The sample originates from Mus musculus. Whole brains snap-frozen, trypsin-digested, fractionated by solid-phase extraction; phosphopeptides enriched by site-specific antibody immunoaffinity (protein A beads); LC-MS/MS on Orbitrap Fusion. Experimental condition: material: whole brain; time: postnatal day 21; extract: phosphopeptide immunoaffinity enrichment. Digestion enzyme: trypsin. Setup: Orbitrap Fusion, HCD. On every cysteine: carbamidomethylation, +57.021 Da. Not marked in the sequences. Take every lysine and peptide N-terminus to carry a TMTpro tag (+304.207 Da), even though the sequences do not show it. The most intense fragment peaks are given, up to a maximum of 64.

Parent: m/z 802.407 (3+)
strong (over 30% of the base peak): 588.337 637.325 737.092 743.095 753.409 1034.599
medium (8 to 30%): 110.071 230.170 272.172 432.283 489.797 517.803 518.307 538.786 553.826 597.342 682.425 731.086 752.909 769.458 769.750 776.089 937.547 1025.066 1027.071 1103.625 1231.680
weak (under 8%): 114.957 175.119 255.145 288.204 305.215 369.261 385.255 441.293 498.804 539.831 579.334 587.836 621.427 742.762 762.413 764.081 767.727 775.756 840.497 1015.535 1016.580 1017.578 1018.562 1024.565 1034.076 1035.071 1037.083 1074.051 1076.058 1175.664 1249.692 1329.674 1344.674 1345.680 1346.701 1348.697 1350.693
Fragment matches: 175.119 [y1]; 272.172 [y2]; 385.255 [y3]; 682.425 [y6]; 769.458 [y7]; 840.497 [y8]; 937.547 [y9]; 1034.599 [y10]; 517.803 [y10^2+]; 369.261 [b1^2+]; 538.786 [b4^2+]; 255.145 [y2-NH3]; 1016.580 [y10-H2O]; 1017.578 [y10-NH3]; 1103.625 [y11-H3PO4]; 587.836 [y12-H3PO4^2+]; 1231.680 [y13-H3PO4]; 1346.701 [y14-H3PO4]; 432.283 [b3-H3PO4^2+]; 489.797 [b4-H3PO4^2+]; 518.307 [b5-H3PO4^2+]; 553.826 [b6-H3PO4^2+]; 637.325 [b7-H3PO4^2+]; 769.750 [p-H3PO4^3+]; 305.215 [whole tag]
Ranked matches:
- KGS[+79.9663]DGAS[+79.9663]PPASPSIIPR, probability 0.99
Calculated monoisotopic mass: 2404.2050 Da; Backbone bonds with an ion: 10 of 16; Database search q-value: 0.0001; Source protein: Mitogen-activated protein kinase kinase kinase 10 (Map3k10, Q66L42); Location: 496-512